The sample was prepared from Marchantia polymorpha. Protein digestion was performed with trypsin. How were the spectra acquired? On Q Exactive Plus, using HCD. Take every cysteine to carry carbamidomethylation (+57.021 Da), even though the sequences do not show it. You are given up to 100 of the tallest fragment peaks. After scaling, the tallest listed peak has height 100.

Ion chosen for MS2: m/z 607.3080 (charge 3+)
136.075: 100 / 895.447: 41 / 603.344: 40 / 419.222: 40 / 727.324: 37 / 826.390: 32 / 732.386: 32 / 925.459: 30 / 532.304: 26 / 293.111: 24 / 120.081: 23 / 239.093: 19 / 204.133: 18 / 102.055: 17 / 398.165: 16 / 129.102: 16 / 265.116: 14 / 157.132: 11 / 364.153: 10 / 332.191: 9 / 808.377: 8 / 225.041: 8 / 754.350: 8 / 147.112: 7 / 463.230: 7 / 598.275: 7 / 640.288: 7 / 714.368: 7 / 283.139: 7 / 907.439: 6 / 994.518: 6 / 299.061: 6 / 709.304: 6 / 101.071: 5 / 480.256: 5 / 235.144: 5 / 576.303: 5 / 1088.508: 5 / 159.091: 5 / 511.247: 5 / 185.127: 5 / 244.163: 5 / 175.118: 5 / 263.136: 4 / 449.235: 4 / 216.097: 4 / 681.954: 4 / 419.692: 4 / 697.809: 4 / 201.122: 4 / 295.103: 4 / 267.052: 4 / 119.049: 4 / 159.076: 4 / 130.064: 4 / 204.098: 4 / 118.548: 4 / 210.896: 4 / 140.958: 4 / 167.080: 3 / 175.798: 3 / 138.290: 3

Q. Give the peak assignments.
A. y1 +K 147.11, y2 +G 204.13, y3 +Q 332.19, y4 +S 419.22, y5 +I 532.30, y6 +A 603.34, y7 +E 732.39, y8 +Y 895.45, y9 +V 994.52, b6 598.28, b7 +E 727.32, b8 +V 826.39, b9 +V 925.46, y1-H2O 129.10, y7-H2O 714.37, b2-H2O 167.08, b7-H2O 709.30, b8-H2O 808.38, b9-H2O 907.44, AI-CO internal 157.13, AI internal 185.13, IS internal 201.12, SQ internal 216.10, VY-CO internal 235.14, VY internal 263.14, YE-CO internal 265.12, PGQ internal 283.14, YE internal 293.11, PGQD internal 398.17, PGQDI internal 511.25, PGQDIE internal 640.29, immonium Q 101.07, immonium E 102.06, immonium Y 136.08

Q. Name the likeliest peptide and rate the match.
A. SPGQDIEVVYEAISQGK (confidence 99%)